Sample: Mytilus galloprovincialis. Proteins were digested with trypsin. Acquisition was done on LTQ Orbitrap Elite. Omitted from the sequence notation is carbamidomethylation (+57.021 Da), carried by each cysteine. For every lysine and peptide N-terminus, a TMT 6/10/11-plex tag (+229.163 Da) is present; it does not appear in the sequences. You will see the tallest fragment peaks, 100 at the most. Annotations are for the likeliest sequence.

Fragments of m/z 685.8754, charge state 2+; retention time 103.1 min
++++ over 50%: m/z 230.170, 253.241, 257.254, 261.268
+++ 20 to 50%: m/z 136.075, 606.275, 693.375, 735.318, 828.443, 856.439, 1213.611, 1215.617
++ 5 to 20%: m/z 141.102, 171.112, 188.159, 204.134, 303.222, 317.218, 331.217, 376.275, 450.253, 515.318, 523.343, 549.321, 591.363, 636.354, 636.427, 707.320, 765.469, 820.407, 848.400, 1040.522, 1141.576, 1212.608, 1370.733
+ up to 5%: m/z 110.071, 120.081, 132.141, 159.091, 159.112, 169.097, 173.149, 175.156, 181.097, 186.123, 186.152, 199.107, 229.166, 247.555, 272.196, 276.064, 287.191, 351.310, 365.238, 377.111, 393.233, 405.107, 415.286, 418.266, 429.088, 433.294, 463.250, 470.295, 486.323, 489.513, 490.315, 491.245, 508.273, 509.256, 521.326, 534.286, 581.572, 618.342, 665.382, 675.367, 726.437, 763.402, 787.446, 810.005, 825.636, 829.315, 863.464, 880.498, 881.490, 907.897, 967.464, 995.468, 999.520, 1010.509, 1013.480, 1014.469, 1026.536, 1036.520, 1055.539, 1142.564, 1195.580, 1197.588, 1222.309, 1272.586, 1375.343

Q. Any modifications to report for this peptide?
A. Modifications to report: none.

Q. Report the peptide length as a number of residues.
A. The peptide is 7 residues long.

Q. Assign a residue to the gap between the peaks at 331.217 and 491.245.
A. The spacing of 160.028 matches cysteine (C) with carbamidomethylation, whose residue mass is 160.031.

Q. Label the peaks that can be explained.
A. 120.08 (imm(F)); 230.17 (whole tag); 303.22 (a_1); 331.22 (b_1); 376.28 (y_1); 463.25 (a_2); 491.25 (b_2); 523.34 (y_2); 606.28 (b_3); 636.43 (y_3); 707.32 (a_4); 735.32 (b_4); 765.47 (y_4); 820.41 (a_5); 848.40 (b_5); 863.46 (y_5-NH3); 880.50 (y_5); 995.47 (b_6); 1040.52 (y_6); 1370.73 (p)

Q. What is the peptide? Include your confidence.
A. TCDEIFK, near certain, 98%

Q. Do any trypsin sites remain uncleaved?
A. No missed sites.

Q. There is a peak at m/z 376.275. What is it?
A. That's y_1 at m/z 376.275, in other words the last residue (K), charge 1+.